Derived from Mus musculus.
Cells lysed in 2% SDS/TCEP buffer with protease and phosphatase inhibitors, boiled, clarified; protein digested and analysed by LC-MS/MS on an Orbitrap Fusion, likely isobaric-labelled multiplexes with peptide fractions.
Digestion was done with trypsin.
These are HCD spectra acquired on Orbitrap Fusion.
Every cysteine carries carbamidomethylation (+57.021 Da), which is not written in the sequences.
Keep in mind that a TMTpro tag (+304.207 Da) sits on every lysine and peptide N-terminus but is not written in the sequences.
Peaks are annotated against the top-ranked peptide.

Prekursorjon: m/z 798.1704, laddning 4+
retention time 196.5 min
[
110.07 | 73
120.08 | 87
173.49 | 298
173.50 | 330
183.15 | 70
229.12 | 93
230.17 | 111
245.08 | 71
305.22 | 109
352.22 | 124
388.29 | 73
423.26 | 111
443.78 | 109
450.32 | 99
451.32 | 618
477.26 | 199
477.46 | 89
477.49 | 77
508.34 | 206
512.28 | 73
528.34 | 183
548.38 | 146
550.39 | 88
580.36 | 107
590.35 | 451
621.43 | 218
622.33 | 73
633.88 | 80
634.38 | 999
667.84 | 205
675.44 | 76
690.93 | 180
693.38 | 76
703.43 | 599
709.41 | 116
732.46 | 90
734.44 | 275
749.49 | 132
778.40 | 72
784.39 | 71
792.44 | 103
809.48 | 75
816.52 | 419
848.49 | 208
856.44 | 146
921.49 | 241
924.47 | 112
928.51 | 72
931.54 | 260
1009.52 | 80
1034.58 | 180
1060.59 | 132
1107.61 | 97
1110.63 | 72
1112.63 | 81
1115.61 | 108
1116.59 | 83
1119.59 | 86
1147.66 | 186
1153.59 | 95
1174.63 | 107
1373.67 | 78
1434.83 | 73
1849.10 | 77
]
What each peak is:
451.32: y1 +K
508.34: y2 +G
528.34: y4^2+ +KD
634.38: y6^2+ +PD
423.26: y6^3+
690.93: y7^2+ +L
734.44: y8^2+ +S
848.49: y10^2+ +VE
928.51: y11^2+ +C
477.26: b2 +GD
590.35: b3 +I
703.43: b4 +L
816.52: b5 +L
931.54: b6 +D
1060.59: b7 +E
1174.63: b8 +N
675.44: a4
229.12: internal DI
245.08: internal DE
305.22: intact tag
Top candidate: GDILLDENCCVESLPDKDGK (confidence 99%)
Calculated monoisotopic mass: 3188.6515 Da
Mass error: +0.3 ppm
Protein's organism: Mus musculus
Order taken from the database: G1-D2, V11-E12, P15-D16, K17-D18